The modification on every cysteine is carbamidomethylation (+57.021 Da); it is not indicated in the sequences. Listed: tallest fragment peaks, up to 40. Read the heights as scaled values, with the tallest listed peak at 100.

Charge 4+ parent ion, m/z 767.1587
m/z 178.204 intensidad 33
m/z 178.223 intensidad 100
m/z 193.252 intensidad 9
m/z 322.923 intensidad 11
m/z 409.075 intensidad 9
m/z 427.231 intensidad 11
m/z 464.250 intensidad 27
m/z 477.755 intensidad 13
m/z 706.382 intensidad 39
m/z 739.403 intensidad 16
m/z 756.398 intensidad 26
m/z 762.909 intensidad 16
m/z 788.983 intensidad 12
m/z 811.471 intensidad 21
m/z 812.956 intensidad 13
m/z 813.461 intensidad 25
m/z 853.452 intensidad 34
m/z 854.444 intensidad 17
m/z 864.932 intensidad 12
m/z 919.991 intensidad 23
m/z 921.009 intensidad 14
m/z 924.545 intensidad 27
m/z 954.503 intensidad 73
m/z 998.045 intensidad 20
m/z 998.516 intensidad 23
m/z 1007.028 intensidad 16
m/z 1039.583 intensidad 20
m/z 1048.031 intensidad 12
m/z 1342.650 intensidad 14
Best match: GERLELLIDKTENLVDSSVTFK(gg)TTSR, 0.90
Error: +0.5 ppm | Bonds covered: 12 of 25 | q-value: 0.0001 | Protein's organism: Homo sapiens
Ion assignments:
y7: 954.503
y5: 706.382
y6: 853.452
y4: 464.250
b8: 924.545
b13^2+: 756.398
b14^2+ isotope: 813.461
b18-NH3^2+: 998.516
b16^2+: 919.991
b7: 811.471
b9: 1039.583
b18^2+: 1007.028
parent-NH3^4+: 762.909
y11: 1342.650
b14^2+: 812.956
y7^2+: 477.755
b19-NH3^2+: 1048.031
y6^2+: 427.231

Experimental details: The specimen is from Homo sapiens. Sample conditions: strain: HEK293T; material: cells; genotype: mysterin RING finger and RZ finger mutant (H4014N/H4509A) overexpression; extract: K-ε-GG ubiquitin remnant peptide enrichment. The protease here was trypsin. Measured on Orbitrap Fusion Lumos (HCD).